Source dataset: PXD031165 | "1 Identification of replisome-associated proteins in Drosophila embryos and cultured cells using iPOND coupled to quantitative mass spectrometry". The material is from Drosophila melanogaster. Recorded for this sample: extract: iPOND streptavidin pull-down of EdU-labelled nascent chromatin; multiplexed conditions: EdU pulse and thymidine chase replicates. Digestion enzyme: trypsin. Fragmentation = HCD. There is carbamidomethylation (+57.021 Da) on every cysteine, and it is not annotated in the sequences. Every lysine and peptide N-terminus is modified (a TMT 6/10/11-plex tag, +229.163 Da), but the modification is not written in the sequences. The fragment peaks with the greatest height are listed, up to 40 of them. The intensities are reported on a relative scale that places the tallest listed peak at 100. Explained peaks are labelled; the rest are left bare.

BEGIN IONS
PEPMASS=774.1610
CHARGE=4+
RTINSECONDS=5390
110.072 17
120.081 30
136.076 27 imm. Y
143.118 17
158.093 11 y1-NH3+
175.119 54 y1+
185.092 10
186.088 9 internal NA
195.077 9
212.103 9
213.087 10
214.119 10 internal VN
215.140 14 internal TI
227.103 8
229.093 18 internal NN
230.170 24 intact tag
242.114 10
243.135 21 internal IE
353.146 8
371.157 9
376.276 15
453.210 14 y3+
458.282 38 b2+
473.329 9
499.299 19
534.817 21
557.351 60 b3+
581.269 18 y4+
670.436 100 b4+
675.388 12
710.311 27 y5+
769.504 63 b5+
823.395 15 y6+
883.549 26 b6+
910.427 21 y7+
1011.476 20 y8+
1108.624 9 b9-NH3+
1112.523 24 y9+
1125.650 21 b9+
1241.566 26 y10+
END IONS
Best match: LDVLVNNAGIIETGTIETTSLEQYDR
P(correct): 99%
Modified residues: only the fixed ones | Precursor error: +2.2 ppm | Share of listed intensity explained: 76% | Observed mass: 3092.615 Da